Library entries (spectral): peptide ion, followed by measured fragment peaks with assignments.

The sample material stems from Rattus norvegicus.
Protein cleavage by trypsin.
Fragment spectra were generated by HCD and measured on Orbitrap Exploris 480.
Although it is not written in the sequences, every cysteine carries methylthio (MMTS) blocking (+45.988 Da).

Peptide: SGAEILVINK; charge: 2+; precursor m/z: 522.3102
110.071 3
117.066 4 a2
120.081 11
129.066 3
129.103 9 y1-H2O
136.076 10
143.118 5
145.061 20 b2
147.113 9 y1
169.134 30
171.076 6
171.113 10
175.119 15
183.113 14
183.149 29
184.072 10
185.056 5
185.164 8
197.128 15
199.108 7
199.180 3
201.088 8
201.123 41
202.082 14
211.108 7
211.144 9
213.160 8
215.140 3
216.098 16 b3
229.119 13
230.077 12
247.057 3
261.156 19 y2
266.151 5
269.077 4
271.007 4
284.160 12
291.169 4
298.176 5
310.103 3
312.154 12
317.146 4 a4
326.245 3
327.130 5 b4-H2O
335.172 4
345.141 15 b4
353.182 14
361.198 33
367.701 3
371.192 11
374.239 15 y3
374.688 11
376.706 36
385.211 3
408.207 30
412.563 6
413.227 15
430.233 4 a5
454.227 5
455.217 8
456.283 5 y4-NH3
458.225 4 b5
466.268 7
473.310 11 y4
476.224 6
484.279 9
508.279 3
520.283 5
542.267 27
567.316 4
586.393 23 y5
605.268 27
618.344 5
651.323 5
655.352 15
660.373 3
682.347 4
683.400 12
684.382 8
699.477 16 y6
700.350 3
718.351 20
735.383 4
747.403 10
748.388 11
749.406 3
752.404 100
776.387 7
796.483 3
815.404 47
828.517 10 y7
830.457 4
832.440 9
865.498 4
875.465 5
899.560 4 y8
940.410 3
946.501 6
952.521 6
1039.554 27
Probability correct: 99%